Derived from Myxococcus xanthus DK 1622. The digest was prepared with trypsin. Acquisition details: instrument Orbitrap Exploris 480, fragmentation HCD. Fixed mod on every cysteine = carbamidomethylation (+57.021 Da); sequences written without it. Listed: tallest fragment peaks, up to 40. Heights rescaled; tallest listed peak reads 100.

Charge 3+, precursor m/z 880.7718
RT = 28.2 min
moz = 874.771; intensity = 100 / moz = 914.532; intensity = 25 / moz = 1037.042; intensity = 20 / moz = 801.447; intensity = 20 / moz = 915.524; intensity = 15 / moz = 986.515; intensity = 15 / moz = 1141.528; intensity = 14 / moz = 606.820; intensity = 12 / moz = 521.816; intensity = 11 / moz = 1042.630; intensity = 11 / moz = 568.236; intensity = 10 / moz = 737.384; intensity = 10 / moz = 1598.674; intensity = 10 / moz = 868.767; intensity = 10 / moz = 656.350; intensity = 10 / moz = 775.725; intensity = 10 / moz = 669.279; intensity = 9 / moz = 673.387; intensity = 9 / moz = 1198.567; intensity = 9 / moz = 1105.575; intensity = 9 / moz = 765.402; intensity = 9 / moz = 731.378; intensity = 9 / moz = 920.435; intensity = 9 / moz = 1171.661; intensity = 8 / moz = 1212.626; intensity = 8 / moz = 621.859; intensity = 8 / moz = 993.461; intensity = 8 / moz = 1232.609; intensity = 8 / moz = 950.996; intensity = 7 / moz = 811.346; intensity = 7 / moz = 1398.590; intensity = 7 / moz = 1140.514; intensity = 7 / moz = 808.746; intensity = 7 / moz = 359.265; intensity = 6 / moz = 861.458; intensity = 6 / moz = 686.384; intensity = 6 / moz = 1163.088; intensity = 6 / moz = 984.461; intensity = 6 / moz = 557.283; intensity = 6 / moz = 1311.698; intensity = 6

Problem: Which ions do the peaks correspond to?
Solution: y3 +LVK (359.27), y6 +ANE (673.39), y7 +Q (801.45), y8 +I (914.53), y9 +K (1042.63), y9^2+ (521.82), y10 +E (1171.66), y11^2+ +A (621.86), y12^2+ +E (686.38), y17^2+ (951.00), y18^2+ +A (986.52), y19^2+ +T (1037.04), y20^2+ +H (1105.58), y21^2+ +D (1163.09), y21^3+ (775.73), y22^2+ +V (1212.63), y22^3+ (808.75), b5 (568.24), b6 +T (669.28), b8 +AA (811.35), b11 +SIE (1140.51), b13 +EE (1398.59), b15 +AE (1598.67), b17^2+ +KI (920.44), b18^2+ +Q (984.46), b21^2+ +ANE (1141.53), y6-NH3 (656.35), b10-H2O (993.46), prec-H2O^3+ (874.77)

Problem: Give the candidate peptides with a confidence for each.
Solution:
1. ESVDHTAASIEEEAEKIQANELVK [99%]